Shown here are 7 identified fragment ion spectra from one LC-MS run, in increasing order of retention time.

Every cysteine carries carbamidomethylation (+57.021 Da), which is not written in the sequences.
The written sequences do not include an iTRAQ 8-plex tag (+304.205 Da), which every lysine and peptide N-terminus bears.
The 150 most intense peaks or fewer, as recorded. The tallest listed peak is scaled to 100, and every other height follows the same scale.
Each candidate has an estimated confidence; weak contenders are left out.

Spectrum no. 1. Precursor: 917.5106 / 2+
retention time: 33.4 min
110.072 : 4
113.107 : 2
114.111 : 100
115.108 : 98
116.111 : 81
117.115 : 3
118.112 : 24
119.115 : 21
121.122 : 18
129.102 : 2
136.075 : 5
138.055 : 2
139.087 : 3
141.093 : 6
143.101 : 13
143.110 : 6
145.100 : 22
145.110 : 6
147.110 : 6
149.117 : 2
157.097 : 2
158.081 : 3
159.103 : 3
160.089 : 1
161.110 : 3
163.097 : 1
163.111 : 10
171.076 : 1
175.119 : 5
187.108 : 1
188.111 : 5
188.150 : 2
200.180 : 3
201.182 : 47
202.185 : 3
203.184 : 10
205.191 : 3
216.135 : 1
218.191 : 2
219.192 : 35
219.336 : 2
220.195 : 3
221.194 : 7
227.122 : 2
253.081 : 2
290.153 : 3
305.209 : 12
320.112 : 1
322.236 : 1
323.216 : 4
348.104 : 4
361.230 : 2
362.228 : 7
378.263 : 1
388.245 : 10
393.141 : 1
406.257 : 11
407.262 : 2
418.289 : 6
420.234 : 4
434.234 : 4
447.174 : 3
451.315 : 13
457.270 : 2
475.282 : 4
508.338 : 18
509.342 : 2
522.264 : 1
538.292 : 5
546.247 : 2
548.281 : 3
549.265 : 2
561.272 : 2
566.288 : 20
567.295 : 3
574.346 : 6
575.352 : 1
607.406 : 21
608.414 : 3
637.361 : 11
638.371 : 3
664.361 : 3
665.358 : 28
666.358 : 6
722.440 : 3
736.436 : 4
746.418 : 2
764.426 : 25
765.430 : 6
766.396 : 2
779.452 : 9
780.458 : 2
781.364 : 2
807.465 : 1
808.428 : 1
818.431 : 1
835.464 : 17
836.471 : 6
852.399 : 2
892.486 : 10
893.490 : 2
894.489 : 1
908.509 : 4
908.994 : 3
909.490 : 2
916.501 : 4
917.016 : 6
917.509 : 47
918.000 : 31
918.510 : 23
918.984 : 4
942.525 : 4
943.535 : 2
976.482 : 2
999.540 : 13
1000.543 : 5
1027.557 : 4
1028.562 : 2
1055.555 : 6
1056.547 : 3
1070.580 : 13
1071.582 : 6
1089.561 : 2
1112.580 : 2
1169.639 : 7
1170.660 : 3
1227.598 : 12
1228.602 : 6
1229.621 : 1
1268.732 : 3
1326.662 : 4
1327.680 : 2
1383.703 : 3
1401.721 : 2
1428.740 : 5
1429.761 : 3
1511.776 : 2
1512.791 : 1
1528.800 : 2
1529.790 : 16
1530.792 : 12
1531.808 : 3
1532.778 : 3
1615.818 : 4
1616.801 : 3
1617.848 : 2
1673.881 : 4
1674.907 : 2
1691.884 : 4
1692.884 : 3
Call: TCVVAGYGDVGK [very likely]
Mods: only the fixed ones
Measured neutral mass: 1833.007 Da
Peaks accounted for: {"114.111": "tag reporter", "115.108": "tag reporter", "116.111": "tag reporter", "665.358": "b3", "764.426": "b4", "118.112": "tag reporter", "607.406": "y3", "119.115": "tag reporter", "566.288": "b2", "121.122": "tag reporter", "508.338": "y2", "835.464": "b5", "1070.580": "y8", "999.540": "y7", "451.315": "y1", "1227.598": "b9", "637.361": "a3", "406.257": "b1", "892.486": "b6", "779.452": "y5", "1169.639": "y9", "1228.602": "b9 isotope", "765.430": "b4 isotope", "1071.582": "y8 isotope", "1055.555": "b7", "666.358": "b3 isotope", "836.471": "b5 isotope", "538.292": "a2", "136.075": "imm(Y)", "1000.543": "y7 isotope", "1428.740": "y11", "1027.557": "a7", "942.525": "y6", "736.436": "a4", "908.509": "prec-H2O 2+", "1326.662": "b10", "908.994": "prec-NH3 2+", "117.115": "tag reporter", "608.414": "y3 isotope", "1383.703": "b11", "1268.732": "y10", "548.281": "b2-H2O", "638.371": "a3 isotope", "722.440": "y4", "567.295": "b2 isotope", "893.490": "b6 isotope", "1112.580": "b8", "943.535": "y6 isotope", "746.418": "b4-H2O", "909.490": "prec-NH3 2+ isotope", "780.458": "y5 isotope", "509.342": "y2 isotope", "407.262": "b1 isotope", "157.097": "int VG", "129.102": "int VG-CO", "1028.562": "a7 isotope", "113.107": "tag reporter", "378.263": "a1", "807.465": "a5", "894.489": "b6 2nd isotope", "393.141": "int GYGD"}

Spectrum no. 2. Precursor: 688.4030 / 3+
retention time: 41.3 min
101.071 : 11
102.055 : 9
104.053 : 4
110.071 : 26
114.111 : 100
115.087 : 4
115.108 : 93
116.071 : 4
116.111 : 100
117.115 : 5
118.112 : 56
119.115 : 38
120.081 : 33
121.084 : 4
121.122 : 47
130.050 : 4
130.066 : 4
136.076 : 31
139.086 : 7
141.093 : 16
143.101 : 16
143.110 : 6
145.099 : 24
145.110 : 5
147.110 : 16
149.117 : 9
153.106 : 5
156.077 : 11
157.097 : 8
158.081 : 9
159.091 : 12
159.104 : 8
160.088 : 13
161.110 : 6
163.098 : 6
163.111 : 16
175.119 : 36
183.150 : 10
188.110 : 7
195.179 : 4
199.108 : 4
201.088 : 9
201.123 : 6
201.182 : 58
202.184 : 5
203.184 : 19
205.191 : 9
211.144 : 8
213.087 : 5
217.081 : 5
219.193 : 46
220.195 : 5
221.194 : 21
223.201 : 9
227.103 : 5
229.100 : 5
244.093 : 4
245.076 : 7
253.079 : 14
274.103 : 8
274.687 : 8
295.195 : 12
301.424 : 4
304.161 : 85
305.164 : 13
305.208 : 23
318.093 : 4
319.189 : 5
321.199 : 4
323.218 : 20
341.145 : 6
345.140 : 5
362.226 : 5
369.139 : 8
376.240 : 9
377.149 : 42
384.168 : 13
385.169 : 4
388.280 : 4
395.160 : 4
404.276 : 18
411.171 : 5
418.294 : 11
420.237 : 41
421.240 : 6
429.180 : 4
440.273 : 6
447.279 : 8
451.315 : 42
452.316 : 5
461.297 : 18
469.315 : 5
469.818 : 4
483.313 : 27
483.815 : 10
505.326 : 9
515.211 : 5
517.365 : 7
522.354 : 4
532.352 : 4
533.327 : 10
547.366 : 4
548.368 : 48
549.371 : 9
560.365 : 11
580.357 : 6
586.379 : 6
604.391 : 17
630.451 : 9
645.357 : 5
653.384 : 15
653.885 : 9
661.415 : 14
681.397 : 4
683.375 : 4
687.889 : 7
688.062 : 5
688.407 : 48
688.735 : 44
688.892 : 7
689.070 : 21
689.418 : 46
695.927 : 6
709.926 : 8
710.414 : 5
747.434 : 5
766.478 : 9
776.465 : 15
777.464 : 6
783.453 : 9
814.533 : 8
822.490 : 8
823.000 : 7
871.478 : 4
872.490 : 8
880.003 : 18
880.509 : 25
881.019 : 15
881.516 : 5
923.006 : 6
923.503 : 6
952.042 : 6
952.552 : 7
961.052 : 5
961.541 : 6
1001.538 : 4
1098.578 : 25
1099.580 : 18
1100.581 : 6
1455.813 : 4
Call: DLKPENILLDER [near certain]
Mods: only the fixed ones
Measured neutral mass: 2062.187 Da
Peaks accounted for: {"114.111": "tag reporter", "116.111": "tag reporter", "115.108": "tag reporter", "304.161": "y2", "118.112": "tag reporter", "688.407": "prec 3+", "121.122": "tag reporter", "420.237": "b1", "119.115": "tag reporter", "175.119": "y1", "483.313": "b3 2+", "1098.578": "y9", "880.509": "b10 2+", "1099.580": "y9 isotope", "881.019": "b10 2+ isotope", "653.384": "b6 2+", "305.164": "y2 isotope", "483.815": "b3 2+ isotope", "533.327": "b2", "505.326": "a2", "102.055": "imm(E)", "766.478": "b8 2+", "653.885": "b6 2+ isotope", "822.490": "y11 2+", "709.926": "b7 2+", "872.490": "y7", "823.000": "y11 2+ isotope", "341.145": "int PEN", "421.240": "b1 isotope", "1100.581": "y9 2nd isotope", "881.516": "b10 2+ 2nd isotope", "645.357": "y5", "117.115": "tag reporter", "1001.538": "y8"}

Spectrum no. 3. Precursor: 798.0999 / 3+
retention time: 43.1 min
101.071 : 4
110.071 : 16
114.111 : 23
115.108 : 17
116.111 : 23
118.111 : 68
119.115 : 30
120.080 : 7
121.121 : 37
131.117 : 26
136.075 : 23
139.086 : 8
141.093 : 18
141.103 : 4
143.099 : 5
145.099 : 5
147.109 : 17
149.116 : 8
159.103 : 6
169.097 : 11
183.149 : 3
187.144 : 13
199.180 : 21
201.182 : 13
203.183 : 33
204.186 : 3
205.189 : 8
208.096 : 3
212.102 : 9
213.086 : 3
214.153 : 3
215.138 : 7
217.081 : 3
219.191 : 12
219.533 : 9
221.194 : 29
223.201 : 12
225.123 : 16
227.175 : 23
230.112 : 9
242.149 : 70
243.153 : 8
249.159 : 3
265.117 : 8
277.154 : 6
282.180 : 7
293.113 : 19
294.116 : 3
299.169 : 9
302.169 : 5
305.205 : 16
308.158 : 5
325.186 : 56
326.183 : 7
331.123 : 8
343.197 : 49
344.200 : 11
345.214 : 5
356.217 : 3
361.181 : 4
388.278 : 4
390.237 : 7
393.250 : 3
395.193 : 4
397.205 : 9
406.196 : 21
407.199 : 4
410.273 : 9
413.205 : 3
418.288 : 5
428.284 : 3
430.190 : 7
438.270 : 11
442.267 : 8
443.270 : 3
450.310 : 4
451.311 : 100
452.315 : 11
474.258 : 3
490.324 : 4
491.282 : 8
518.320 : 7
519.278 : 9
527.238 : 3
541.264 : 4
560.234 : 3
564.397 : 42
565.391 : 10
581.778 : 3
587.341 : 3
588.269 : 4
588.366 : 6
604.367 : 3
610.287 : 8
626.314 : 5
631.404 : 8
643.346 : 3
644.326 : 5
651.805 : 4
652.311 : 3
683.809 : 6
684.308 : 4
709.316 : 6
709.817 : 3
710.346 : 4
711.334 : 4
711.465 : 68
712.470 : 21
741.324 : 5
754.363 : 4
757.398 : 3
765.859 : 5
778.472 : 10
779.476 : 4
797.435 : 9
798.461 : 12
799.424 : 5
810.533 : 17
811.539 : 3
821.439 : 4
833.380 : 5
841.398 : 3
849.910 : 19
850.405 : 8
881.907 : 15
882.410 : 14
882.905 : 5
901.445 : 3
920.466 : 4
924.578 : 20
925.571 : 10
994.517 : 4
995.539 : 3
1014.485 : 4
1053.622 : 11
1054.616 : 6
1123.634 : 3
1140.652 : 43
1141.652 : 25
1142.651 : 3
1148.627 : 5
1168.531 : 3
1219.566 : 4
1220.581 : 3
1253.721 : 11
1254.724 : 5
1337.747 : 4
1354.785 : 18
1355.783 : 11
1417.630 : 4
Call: GGVLFPGTDHIDQWNK [very likely]
Mods: only the fixed ones
Measured neutral mass: 2391.278 Da
Peaks accounted for: {"451.311": "y1", "118.111": "tag reporter", "121.121": "tag reporter", "119.115": "tag reporter", "116.111": "tag reporter", "114.111": "tag reporter", "115.108": "tag reporter", "110.071": "imm(H)", "452.315": "y1 isotope", "778.472": "b5", "631.404": "b4", "518.320": "b3", "1148.627": "b9", "994.517": "y5", "101.071": "imm(Q)", "490.324": "a3", "779.476": "b5 isotope", "757.398": "b12 2+", "643.346": "b10 2+"}

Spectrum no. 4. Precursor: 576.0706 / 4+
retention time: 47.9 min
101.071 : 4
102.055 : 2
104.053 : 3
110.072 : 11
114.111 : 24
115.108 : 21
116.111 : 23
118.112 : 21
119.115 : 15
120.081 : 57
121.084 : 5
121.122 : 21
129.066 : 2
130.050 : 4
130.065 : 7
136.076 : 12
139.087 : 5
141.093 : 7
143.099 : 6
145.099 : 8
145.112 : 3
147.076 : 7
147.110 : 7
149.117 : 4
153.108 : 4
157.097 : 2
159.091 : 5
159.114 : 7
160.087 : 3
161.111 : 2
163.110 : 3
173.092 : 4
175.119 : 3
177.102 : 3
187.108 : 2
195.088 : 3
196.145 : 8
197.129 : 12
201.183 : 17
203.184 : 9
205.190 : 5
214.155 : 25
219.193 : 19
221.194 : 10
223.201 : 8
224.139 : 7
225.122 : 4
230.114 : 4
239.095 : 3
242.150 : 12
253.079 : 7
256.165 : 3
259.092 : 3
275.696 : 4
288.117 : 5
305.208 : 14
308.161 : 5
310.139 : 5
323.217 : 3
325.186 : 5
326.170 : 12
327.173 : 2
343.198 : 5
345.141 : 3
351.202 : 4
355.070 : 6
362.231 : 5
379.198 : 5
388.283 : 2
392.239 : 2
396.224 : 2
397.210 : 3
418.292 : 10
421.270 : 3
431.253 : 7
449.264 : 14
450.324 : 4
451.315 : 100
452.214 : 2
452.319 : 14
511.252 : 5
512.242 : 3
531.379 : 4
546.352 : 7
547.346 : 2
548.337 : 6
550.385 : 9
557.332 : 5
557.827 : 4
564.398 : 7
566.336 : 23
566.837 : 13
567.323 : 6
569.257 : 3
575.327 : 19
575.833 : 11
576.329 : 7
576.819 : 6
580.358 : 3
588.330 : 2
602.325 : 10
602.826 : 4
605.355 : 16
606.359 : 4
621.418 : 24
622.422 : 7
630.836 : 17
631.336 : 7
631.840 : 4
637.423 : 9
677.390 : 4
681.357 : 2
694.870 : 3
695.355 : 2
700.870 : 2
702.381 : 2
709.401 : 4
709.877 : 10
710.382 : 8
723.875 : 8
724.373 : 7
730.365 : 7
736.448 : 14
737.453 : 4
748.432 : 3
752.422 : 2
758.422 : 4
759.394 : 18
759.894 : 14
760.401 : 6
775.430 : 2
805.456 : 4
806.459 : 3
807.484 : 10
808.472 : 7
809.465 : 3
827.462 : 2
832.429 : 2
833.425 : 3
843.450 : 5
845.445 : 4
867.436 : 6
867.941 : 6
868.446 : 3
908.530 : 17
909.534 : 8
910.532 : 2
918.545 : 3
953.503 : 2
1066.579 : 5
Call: GSVGFGSGLHGWAFSVK [near certain]
Mods: only the fixed ones
Measured neutral mass: 2300.253 Da
Peaks accounted for: {"451.315": "y1", "114.111": "tag reporter", "116.111": "tag reporter", "118.112": "tag reporter", "121.122": "tag reporter", "115.108": "tag reporter", "759.394": "b13 2+", "630.836": "b11 2+", "605.355": "b4", "119.115": "tag reporter", "452.319": "y1 isotope", "759.894": "b13 2+ isotope", "449.264": "b2", "110.072": "imm(H)", "602.325": "b10 2+", "550.385": "y2", "637.423": "y3", "723.875": "b12 2+", "431.253": "b2-H2O", "631.336": "b11 2+ isotope", "724.373": "b12 2+ isotope", "760.401": "b13 2+ 2nd isotope", "867.941": "b15-H2O 2+ isotope", "548.337": "b3", "867.436": "b15-H2O 2+", "362.231": "b1", "159.091": "imm(W)", "1066.579": "b9", "602.826": "b10 2+ isotope", "606.359": "b4 isotope", "275.696": "y2 2+", "631.840": "b11 2+ 2nd isotope", "868.446": "b15-H2O 2+ 2nd isotope", "421.270": "a2", "953.503": "b8", "752.422": "b5", "775.430": "y12 2+"}

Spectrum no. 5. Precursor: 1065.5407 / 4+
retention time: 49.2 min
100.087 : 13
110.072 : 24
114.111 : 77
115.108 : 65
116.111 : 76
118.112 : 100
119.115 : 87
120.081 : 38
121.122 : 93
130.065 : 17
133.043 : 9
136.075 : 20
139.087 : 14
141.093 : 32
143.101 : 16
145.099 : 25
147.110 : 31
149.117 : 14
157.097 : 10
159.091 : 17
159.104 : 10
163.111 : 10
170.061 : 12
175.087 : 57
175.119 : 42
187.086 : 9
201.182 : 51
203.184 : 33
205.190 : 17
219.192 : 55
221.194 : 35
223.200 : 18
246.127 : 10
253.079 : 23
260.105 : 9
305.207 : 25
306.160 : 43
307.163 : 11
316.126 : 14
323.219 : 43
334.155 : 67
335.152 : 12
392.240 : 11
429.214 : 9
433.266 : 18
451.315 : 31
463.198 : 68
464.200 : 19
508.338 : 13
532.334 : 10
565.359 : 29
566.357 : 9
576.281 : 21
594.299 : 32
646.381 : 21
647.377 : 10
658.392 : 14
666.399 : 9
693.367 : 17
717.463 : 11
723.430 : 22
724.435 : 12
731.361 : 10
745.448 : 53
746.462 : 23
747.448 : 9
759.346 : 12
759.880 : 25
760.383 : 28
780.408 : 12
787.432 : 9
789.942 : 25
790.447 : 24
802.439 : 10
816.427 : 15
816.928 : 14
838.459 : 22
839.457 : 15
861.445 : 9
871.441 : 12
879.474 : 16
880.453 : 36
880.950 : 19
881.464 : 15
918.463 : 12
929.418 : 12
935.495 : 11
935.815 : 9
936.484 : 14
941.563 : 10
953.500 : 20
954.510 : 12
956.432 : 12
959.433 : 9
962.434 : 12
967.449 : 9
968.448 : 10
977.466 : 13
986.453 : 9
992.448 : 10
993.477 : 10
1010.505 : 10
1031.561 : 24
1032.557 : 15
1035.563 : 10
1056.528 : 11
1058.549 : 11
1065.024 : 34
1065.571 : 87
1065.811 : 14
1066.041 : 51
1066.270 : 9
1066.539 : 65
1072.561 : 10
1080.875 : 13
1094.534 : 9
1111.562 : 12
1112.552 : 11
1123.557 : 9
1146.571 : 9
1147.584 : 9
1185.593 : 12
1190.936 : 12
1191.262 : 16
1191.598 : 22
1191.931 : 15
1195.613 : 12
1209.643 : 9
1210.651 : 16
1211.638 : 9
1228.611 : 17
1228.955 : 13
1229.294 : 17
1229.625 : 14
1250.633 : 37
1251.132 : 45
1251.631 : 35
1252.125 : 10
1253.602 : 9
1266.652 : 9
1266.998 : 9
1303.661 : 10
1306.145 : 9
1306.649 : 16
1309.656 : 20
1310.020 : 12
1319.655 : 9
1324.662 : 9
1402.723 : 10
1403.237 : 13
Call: FWEIISDEHGIQPTGEYTGTDKDLMELQLER [very likely]
Mods: only the fixed ones
Measured neutral mass: 4258.134 Da
Peaks accounted for: {"118.112": "tag reporter", "121.122": "tag reporter", "119.115": "tag reporter", "114.111": "tag reporter", "116.111": "tag reporter", "115.108": "tag reporter", "1251.132": "y19 2+ isotope", "175.119": "y1", "1250.633": "y19 2+", "880.453": "b12 2+", "1251.631": "y19 2+ 2nd isotope", "760.383": "b10 2+ isotope", "759.880": "b10 2+", "789.942": "y10 2+", "110.072": "imm(H)", "1031.561": "y8", "790.447": "y10 2+ isotope", "838.459": "y11-H2O 2+", "136.075": "imm(Y)", "880.950": "b12 2+ isotope", "159.091": "imm(W)", "1306.649": "b8-H2O", "816.427": "b11 2+", "1032.557": "y8 isotope", "658.392": "y5", "816.928": "b11 2+ isotope", "871.441": "b12-H2O 2+", "1195.613": "b7", "918.463": "y7", "1058.549": "y15 2+", "731.361": "b9 2+", "1252.125": "y19 2+ 3rd isotope", "1324.662": "b8", "1146.571": "y9", "429.214": "int WEI", "787.432": "y6", "1306.145": "y20-NH3 2+", "1147.584": "y9 isotope"}

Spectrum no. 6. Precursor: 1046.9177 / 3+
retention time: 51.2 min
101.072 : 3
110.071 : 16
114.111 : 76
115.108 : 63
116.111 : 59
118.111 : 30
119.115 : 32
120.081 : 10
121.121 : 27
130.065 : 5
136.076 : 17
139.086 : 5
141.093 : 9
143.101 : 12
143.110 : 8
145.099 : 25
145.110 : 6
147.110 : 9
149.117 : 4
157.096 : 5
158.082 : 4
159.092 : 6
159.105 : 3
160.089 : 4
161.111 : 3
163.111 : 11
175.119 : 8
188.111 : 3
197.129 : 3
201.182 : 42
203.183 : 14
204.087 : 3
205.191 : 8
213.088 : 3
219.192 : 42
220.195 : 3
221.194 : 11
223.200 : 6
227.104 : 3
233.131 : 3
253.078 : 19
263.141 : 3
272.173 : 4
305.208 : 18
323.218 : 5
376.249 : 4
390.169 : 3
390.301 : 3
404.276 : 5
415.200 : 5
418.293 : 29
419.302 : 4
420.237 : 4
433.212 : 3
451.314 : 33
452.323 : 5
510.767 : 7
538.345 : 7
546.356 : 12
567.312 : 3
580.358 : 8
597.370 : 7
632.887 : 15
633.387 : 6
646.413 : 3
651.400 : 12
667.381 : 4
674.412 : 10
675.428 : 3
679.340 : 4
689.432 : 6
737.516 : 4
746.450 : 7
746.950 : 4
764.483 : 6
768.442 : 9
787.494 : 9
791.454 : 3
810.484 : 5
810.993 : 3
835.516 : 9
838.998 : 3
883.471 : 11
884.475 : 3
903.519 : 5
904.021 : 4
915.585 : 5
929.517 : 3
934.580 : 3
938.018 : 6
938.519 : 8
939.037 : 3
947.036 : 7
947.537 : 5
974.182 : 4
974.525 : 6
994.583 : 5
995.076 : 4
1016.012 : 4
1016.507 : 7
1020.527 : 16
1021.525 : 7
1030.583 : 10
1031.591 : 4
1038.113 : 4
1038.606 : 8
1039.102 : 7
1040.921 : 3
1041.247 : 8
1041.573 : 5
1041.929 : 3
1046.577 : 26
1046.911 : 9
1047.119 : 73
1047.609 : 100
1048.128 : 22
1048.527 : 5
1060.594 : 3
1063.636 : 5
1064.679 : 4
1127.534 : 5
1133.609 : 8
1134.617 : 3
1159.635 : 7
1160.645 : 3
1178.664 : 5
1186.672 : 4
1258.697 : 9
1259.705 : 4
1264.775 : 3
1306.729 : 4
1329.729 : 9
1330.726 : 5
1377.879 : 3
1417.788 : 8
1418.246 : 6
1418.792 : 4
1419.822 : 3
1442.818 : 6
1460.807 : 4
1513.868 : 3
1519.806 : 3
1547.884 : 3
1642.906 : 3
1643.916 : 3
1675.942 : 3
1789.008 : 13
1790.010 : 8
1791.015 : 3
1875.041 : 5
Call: KEVVEAINQGESIIHDTESK [near certain]
Mods: only the fixed ones
Measured neutral mass: 3137.731 Da
Peaks accounted for: {"114.111": "tag reporter", "115.108": "tag reporter", "116.111": "tag reporter", "451.314": "y1", "119.115": "tag reporter", "118.111": "tag reporter", "121.121": "tag reporter", "110.071": "imm(H)", "1020.527": "y6", "632.887": "b6 2+", "1789.008": "b11-NH3", "883.471": "y5", "768.442": "y4", "1790.010": "b11-NH3 isotope", "938.519": "b12-NH3 2+", "1041.247": "prec-NH3 3+", "1133.609": "y7", "510.767": "y6 2+", "947.036": "b12 2+", "597.370": "b5 2+", "538.345": "y2", "746.450": "b8 2+", "1021.525": "y6 isotope", "689.432": "b7 2+", "633.387": "b6 2+ isotope", "938.018": "b12-H2O 2+", "947.537": "b12 2+ isotope", "810.484": "b9 2+", "903.519": "b11 2+", "994.583": "b13-H2O 2+", "1875.041": "b12-H2O", "1041.573": "prec-NH3 3+ isotope", "746.950": "b8 2+ isotope", "737.516": "b1", "904.021": "b11 2+ isotope", "667.381": "y3", "1064.679": "b4", "884.475": "y5 isotope", "1791.015": "b11-NH3 2nd isotope", "1519.806": "y11", "567.312": "y7 2+", "1264.775": "b6", "1040.921": "prec-H2O 3+", "1377.879": "b7", "1134.617": "y7 isotope", "101.072": "imm(Q)", "838.998": "b10 2+", "810.993": "b9 2+ isotope"}
Probably co-isolated: LQQLQDEVALAEK/2 at m/z 1047.11, with b2 546.356, y2 580.358, y3 651.400, b3 674.412, y4 764.483, b4 787.494, y5 835.516, b6 1030.583, y7 1063.636, b7 1159.635, y8 1178.664, b8 1258.697, b9 1329.729, b10 1442.818, b12 1642.906

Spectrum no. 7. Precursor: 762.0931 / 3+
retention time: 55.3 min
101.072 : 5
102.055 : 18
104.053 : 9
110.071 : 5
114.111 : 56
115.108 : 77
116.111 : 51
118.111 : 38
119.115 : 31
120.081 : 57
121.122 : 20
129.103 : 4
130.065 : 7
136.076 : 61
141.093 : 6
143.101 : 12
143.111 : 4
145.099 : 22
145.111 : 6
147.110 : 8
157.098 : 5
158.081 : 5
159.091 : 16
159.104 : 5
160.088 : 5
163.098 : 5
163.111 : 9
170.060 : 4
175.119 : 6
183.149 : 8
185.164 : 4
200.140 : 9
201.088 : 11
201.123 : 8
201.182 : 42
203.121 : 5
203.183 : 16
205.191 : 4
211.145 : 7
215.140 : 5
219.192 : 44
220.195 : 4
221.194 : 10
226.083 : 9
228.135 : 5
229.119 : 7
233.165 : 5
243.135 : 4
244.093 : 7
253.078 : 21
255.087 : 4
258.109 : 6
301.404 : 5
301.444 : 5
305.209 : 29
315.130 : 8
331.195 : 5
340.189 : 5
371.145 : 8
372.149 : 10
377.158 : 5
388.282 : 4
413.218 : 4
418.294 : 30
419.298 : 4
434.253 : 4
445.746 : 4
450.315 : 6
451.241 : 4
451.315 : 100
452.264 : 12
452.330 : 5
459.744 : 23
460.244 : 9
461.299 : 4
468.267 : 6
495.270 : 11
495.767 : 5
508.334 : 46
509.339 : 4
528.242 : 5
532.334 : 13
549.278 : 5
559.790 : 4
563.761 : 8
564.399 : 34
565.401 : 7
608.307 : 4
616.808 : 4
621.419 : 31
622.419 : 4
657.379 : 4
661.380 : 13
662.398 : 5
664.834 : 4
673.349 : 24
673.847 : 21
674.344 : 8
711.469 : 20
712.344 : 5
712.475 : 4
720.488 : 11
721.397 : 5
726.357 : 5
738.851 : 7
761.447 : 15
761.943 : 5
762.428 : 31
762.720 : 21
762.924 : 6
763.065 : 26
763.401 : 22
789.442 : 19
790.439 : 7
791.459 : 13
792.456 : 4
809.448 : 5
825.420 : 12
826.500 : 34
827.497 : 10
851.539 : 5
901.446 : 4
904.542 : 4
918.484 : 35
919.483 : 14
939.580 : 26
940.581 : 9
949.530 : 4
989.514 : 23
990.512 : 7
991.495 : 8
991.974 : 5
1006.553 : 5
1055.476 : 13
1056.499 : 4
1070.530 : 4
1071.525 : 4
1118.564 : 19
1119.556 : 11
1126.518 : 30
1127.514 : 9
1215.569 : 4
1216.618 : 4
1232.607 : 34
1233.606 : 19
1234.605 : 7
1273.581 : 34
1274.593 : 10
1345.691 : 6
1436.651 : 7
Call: LNEQEAENIIDFLK [near certain]
Mods: only the fixed ones
Measured neutral mass: 2283.257 Da
Peaks accounted for: {"451.315": "y1", "115.108": "tag reporter", "114.111": "tag reporter", "116.111": "tag reporter", "118.111": "tag reporter", "918.484": "b5", "1232.607": "b8", "564.399": "y2", "826.500": "y4", "119.115": "tag reporter", "418.294": "b1", "305.209": "tag ion", "939.580": "y5", "989.514": "b6", "711.469": "y3", "121.122": "tag reporter", "1118.564": "b7", "789.442": "b4", "1233.606": "b8 isotope", "102.055": "imm(E)", "761.447": "a4", "919.483": "b5 isotope", "532.334": "b2", "661.380": "b3", "827.497": "y4 isotope", "372.149": "int NEQ", "940.581": "y5 isotope", "315.130": "int AEN", "1234.605": "b8 2nd isotope", "790.439": "b4 isotope", "565.401": "y2 isotope", "990.512": "b6 isotope", "1345.691": "b9", "101.072": "imm(Q)", "901.446": "b5-NH3", "1215.569": "b8-NH3", "419.298": "b1 isotope", "712.475": "y3 isotope"}
Probably co-isolated: YEEVDDAFYMVIGK/3 at m/z 763.06, with y3 621.419, y4 720.488, b3 726.357, b6 1055.476, b7 1126.518, b8 1273.581, b9 1436.651

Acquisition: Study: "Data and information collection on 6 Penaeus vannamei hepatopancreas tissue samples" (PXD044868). The origin of the sample is Penaeus vannamei. Conditions of this sample: material: hepatopancreas; treatment: white spot syndrome virus infection; time: 12 h post infection. Protease used: trypsin. The measurements were made on Q Exactive HF.